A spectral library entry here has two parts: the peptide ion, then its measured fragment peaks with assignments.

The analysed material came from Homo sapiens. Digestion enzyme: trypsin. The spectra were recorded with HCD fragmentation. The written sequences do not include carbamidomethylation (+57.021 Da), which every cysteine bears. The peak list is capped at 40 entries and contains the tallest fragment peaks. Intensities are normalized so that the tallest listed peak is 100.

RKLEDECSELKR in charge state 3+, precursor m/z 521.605
102.055	10	imm E
129.102	12	?
133.043	16	imm C(cam)
175.119	34	y1
217.082	6	internal-SE
245.077	7	internal-ED
264.169	9	b4++
303.214	17	y2
316.689	19	y5++
321.682	26	b5++
372.206	14	?
386.203	22	b6++
394.716	16	?
396.705	46	y6++
401.697	6	?
416.298	38	y3
452.221	48	y7-H2O++
461.226	29	y7++
466.218	23	b7++
485.263	16	?
491.267	10	?
509.734	7	b8++
515.600	70	parent-H2O+++
518.740	9	y8++
527.329	21	b4
545.340	35	y4
565.251	7	b9-H2O++
574.256	14	b9++
582.236	7	?
614.362	8	y5-H2O
624.346	9	b5-H2O
632.373	100	y5
638.778	8	?
642.357	52	b5
695.802	17	?
703.851	8	y11++
771.400	35	b6
792.404	44	y6
921.448	10	y7
1147.505	7	b9
Est. probability: 0.99